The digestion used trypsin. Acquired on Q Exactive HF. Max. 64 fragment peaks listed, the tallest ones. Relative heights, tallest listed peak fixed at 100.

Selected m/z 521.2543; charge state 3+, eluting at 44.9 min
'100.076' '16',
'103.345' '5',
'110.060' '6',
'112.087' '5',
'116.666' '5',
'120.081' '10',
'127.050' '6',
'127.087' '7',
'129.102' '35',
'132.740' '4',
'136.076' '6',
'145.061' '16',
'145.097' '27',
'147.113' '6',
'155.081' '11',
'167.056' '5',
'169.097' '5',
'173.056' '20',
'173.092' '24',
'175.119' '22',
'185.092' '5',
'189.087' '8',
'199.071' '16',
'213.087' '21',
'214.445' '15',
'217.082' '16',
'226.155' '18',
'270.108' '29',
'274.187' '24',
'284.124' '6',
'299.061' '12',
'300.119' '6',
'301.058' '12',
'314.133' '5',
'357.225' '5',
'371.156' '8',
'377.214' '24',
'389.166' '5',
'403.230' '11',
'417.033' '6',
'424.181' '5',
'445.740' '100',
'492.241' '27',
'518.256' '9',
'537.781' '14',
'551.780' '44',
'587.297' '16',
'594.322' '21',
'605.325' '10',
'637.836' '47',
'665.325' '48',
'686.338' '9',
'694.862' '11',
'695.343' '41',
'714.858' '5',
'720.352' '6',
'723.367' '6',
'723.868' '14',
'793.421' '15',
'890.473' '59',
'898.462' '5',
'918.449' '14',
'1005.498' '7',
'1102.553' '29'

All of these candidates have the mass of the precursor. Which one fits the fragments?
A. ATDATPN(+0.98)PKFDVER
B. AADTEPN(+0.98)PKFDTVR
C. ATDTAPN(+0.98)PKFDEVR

It's C: ATDTAPN(+0.98)PKFDEVR. How many b and y ions match? 12 for A, 3 for B and 14 for C.

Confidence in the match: very strong
Annotation: imm R-NH3 = 112.087, imm F = 120.081, a_2 = 145.097, b_2-H2O = 155.081, internal AP = 169.097, b_2 = 173.092, y_1 = 175.119, internal PN(+0.98)-CO = 185.092, internal TD-CO = 189.087, internal TD-H2O = 199.071, internal PN(+0.98) = 213.087, internal TD = 217.082, internal PK = 226.155, b_3-H2O = 270.108, y_2 = 274.187, internal APN(+0.98) = 284.124, b_4-H2O = 371.156, b_4 = 389.166, y_3 = 403.230, y_7^2+ = 445.740, y_4 = 518.256, y_9^2+ = 551.780, y_10^2+ = 587.297, y_5 = 665.325, y_6 = 793.421, y_7 = 890.473, y_8 = 1005.498, y_9 = 1102.553